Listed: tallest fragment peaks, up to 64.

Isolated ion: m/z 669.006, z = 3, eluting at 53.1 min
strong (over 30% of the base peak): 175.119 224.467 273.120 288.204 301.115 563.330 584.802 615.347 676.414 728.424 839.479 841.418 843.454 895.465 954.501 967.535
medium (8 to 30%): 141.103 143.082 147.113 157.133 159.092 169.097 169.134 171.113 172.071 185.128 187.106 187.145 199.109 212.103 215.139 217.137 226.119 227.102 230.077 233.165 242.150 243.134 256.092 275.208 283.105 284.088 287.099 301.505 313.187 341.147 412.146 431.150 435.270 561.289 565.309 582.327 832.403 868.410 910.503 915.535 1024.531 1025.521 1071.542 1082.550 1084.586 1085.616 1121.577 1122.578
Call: (cam)-NEFLMGTALQDLPQDKK
Estimated confidence: 0.85
Modified residues: carbamidomethylation on the N-terminus
Calculated monoisotopic mass: 2003.9986 Da
Share of listed intensity explained: 26%
Bond coverage: 8 of 16
Fragment ions: 615.347 y5 | 301.115 b2 | 954.501 y8-NH3 | 273.120 a2 | 728.424 y6 | 843.454 y7 | 275.208 y2 | 284.088 b2-NH3 | 341.147 PQD internal | 283.105 b2-H2O | 1084.586 y9 | 313.187 ALQ internal | 147.113 y1 | 187.106 y3-NH3^2+ | 172.071 b1 | 431.150 b3-NH3

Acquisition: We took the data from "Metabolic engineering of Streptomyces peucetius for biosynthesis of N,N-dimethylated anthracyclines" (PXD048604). Species: Streptomyces peucetius subsp. caesius. The peptides result from digestion with trypsin. MS instrument: Q Exactive HF | fragmentation: HCD.